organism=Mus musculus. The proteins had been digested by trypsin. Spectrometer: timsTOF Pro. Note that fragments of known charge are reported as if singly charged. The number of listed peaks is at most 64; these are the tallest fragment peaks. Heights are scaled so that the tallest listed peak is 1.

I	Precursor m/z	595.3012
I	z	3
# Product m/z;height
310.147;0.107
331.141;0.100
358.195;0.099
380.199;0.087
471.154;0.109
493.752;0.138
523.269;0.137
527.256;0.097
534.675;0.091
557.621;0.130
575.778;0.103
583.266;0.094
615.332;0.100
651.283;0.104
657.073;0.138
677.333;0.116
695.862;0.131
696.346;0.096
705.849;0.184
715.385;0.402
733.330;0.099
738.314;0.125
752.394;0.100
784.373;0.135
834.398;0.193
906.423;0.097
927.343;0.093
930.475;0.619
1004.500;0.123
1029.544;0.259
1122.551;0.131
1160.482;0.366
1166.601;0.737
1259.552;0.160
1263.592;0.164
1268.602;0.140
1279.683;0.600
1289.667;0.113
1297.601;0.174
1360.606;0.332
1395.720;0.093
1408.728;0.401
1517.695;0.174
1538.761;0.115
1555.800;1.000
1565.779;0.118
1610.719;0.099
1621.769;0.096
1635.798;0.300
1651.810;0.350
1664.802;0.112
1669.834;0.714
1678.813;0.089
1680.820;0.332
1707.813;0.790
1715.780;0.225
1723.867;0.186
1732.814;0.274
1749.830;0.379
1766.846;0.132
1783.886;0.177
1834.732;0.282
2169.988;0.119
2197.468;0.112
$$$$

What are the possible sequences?
NNFELHVSQGNHFIK (0.99)

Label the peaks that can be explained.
{"y6++": 358.195, "int. FELH": 527.256, "y12-H2O++": 695.862, "y6": 715.385, "b6-NH3": 738.314, "y8": 930.475, "y9": 1029.544, "y10": 1166.601, "y11": 1279.683, "b12-NH3": 1360.606, "y12": 1408.728, "y13-NH3": 1538.761, "y13": 1555.800, "y14": 1669.834, "precursor": 1783.886}

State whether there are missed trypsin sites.
Zero missed sites.

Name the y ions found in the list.
y6, y8, y9, y10, y11, y12, y13 and y14.